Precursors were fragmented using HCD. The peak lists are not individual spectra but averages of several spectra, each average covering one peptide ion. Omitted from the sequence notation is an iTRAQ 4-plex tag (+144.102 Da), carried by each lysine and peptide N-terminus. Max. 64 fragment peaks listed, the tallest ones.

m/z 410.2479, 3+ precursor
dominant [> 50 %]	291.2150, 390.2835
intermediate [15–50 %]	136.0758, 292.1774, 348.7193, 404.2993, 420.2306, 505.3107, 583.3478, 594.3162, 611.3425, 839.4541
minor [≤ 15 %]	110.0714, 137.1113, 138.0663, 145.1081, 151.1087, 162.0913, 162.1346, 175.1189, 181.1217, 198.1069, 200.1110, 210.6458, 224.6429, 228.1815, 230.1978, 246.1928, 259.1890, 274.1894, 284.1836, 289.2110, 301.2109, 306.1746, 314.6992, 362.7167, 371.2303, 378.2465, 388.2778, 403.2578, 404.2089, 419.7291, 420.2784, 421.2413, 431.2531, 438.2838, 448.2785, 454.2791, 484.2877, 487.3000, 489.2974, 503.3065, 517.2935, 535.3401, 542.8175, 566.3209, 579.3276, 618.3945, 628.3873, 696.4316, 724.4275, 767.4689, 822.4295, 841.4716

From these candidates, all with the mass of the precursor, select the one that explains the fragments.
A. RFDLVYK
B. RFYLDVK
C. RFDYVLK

Option B, RFYLDVK. Count the b and y ions that match: 6 for A, 14 for B and 6 for C.

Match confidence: firm
Peaks accounted for: imm(Y) 136.0758, whole tag 145.1081, b1++ 151.1087, b2++ 224.6429, y1-NH3 274.1894, y1 291.2150, b1 301.2109, b3++ 306.1746, b4++ 362.7167, y2 390.2835, b5++ 420.2306, b2-NH3 431.2531, b2 448.2785, y3-H2O 487.3000, y3 505.3107, a3 583.3478, b3-NH3 594.3162, b3 611.3425, y4 618.3945, a4 696.4316, b4 724.4275, b5-NH3 822.4295, b5 839.4541